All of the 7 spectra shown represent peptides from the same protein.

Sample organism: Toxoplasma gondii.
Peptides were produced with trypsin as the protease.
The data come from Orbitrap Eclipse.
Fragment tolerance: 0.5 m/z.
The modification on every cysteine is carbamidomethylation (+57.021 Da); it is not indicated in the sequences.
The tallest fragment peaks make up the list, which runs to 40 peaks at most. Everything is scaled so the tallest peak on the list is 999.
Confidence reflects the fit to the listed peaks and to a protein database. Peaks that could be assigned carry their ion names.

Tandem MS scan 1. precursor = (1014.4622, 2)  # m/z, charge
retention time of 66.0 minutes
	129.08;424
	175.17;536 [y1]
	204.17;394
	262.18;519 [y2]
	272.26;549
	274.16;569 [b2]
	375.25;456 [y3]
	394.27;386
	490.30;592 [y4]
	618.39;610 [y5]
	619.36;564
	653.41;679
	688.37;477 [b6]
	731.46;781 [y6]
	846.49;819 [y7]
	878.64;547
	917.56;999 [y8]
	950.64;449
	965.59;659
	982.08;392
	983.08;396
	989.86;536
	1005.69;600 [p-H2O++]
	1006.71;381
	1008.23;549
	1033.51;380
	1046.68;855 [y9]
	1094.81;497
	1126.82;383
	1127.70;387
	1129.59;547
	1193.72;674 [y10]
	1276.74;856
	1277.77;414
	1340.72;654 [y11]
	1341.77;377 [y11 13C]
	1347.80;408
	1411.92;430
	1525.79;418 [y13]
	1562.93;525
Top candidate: LCQTNAFM[Oxidation]EADLQDISR
Reliability: 0.99
Not ruled out: none found

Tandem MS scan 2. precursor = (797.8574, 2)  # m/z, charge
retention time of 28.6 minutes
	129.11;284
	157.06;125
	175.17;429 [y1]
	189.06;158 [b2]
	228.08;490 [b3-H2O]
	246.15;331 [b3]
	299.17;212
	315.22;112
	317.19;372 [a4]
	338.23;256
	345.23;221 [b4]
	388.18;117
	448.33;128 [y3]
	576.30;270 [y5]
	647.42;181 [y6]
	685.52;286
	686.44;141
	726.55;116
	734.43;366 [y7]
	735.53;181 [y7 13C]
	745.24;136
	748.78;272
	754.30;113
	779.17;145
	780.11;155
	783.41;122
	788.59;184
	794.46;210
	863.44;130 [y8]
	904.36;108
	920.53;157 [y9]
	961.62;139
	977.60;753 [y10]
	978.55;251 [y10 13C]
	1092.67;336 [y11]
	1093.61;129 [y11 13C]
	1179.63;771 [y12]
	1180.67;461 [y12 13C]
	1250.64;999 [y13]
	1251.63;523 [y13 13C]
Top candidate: STGVASDGGESAGASWR
Reliability: 0.99
Not ruled out: none found

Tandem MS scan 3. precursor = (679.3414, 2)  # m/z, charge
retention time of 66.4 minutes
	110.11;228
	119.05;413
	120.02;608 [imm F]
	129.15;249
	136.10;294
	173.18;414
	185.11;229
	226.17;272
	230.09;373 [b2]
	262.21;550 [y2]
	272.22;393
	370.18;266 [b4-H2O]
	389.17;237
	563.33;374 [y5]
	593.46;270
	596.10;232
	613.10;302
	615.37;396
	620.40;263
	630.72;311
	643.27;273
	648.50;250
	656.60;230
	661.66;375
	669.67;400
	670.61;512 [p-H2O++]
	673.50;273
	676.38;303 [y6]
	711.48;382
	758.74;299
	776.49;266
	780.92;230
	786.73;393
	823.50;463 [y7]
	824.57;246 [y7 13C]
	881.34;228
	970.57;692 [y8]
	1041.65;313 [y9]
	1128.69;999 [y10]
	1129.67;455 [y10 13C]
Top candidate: TQSAFFLSVDSR
Reliability: 0.99
Not ruled out: none found

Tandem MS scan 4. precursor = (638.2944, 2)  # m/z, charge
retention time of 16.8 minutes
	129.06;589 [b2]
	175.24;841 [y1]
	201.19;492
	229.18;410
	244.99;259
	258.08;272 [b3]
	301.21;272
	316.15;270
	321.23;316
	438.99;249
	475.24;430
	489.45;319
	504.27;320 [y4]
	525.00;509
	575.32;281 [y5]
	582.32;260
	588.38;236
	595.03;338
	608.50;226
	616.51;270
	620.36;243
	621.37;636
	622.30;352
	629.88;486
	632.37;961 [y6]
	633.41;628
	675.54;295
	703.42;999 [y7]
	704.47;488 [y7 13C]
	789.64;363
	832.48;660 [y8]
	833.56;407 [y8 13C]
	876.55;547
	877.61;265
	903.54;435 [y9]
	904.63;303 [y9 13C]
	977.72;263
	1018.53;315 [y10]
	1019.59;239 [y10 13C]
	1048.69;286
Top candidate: GAEDAEAGATVER
Reliability: 0.99
Not ruled out: none found

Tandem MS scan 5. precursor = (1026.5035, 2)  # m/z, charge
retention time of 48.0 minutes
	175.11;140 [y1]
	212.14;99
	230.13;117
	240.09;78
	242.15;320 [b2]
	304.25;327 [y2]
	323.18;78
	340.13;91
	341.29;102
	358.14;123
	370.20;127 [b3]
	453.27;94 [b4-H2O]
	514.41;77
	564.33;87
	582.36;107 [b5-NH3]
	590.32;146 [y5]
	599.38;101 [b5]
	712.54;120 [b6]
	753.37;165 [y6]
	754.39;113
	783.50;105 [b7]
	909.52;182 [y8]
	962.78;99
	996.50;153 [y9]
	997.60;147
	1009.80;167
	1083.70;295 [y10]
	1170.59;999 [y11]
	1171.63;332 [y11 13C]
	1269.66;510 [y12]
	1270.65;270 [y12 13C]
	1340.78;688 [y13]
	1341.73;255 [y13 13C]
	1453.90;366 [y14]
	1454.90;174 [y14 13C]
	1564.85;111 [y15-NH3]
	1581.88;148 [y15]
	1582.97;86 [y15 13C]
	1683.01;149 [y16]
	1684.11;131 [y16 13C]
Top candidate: LQQTQLAVSSSGVYGNDER
Reliability: 0.99
Not ruled out: none found

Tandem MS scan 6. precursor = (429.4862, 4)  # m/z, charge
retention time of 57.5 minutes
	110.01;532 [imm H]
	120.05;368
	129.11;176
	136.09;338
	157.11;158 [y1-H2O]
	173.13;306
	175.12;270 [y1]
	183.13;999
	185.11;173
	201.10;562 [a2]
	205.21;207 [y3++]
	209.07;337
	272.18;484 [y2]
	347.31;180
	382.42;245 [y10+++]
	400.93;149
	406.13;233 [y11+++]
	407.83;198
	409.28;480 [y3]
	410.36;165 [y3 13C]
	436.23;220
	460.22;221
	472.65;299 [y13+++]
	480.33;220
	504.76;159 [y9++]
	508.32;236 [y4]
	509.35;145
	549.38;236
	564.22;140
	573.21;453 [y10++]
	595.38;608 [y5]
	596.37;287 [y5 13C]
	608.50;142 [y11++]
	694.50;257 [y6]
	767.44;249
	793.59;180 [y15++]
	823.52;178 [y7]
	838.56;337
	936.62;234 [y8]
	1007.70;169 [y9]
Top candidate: EVASLAHALEVSVHPR
Reliability: 0.95
Not ruled out: none found

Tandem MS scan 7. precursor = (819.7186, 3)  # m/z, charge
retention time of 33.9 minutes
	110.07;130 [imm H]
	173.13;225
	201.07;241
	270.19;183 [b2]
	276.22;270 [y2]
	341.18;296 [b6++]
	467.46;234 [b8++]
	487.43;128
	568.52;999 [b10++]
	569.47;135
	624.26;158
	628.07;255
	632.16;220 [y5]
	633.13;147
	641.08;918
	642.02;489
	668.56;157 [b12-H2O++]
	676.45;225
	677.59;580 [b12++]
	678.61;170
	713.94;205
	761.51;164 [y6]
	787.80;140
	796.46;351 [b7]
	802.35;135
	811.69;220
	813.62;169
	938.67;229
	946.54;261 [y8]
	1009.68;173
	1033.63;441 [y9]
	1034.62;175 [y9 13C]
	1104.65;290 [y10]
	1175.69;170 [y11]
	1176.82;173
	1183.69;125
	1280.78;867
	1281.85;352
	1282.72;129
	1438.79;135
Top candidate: LRDQPADHSDFAASGQELQDTR
Reliability: 0.99
Not ruled out: none found

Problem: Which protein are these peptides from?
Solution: Uncharacterized protein (TGME49_247050, S8EV82).